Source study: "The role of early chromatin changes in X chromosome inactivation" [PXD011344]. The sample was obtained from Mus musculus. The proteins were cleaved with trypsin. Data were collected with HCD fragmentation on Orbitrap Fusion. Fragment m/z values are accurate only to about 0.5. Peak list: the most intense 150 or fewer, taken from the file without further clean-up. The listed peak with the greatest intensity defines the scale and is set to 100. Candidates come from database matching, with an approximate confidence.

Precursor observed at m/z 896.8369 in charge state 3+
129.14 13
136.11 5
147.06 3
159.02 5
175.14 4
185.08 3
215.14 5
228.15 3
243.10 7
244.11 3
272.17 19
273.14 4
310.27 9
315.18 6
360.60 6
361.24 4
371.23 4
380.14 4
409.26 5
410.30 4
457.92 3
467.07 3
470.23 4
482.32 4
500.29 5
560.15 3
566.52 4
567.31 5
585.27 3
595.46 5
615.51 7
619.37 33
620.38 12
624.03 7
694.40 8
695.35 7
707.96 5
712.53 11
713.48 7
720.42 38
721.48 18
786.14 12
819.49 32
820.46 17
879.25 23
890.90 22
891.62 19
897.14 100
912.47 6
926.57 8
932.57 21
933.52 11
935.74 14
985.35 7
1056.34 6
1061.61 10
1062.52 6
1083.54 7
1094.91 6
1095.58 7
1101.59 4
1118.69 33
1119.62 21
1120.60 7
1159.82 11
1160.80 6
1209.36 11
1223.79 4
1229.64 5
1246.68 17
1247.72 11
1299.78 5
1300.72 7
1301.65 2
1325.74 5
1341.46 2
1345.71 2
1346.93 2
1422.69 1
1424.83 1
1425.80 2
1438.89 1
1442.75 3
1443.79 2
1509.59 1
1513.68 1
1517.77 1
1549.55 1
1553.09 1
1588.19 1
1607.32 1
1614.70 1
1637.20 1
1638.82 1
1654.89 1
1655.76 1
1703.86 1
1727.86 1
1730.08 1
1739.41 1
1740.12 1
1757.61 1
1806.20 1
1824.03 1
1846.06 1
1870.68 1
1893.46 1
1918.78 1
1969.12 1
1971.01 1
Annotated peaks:
  175.14 y1 +R
  272.17 y2 +P
  409.26 y3 +H
  619.37 y5 +PL
  310.27 y5^2+
  720.42 y6 +T
  819.49 y7 +V
  932.57 y8 +L
  467.07 y8^2+
  1061.61 y9 +E
  1118.69 y10 +G
  1246.68 y11 +Q
  1345.71 y12 +V
  1095.58 y20^2+
  1159.82 y21^2+ +E
  1223.79 y22^2+ +K
  243.10 b2 +EL
  371.23 b3 +K
  500.29 b4 +E
  712.53 b6 +LV
  1442.75 b13
  786.14 b14^2+ +Q
  879.25 b16^2+ +GE
  935.74 b17^2+ +L
  1969.12 b18 +V
  985.35 b18^2+
  1209.36 b22^2+
  457.92 y8-H2O^2+
  1101.59 y10-NH3
  1229.64 y11-NH3
  707.96 y13-H2O^2+
  482.32 b4-H2O
  694.40 b6-H2O
  1325.74 b12-H2O
  1424.83 b13-H2O
  1425.80 b13-NH3
  926.57 b17-H2O^2+
  215.14 a2
  890.90 p-H2O^3+
  620.38 y5 isotope
  721.48 y6 isotope
  820.46 y7 isotope
  933.52 y8 isotope
  1062.52 y9 isotope
  1119.62 y10 isotope
  1247.72 y11 isotope
  1443.79 b13 isotope
Leading candidate: ELKELVKELSSSVQGELVTPLHPR - almost certain
Formula: C119H202N32O38; Theoretical neutral mass: 2687.4858 Da; Matched intensity: 63%; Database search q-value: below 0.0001; From protein: Pleckstrin homology domain-containing family G member 3 (Plekhg3, Q4VAC9); Residues: 1003-1026; Taxon: Mus musculus; Observed mass: 2687.489 Da; Order taken from the database: E1-L2, L5-V6, K7-S12, P20-L21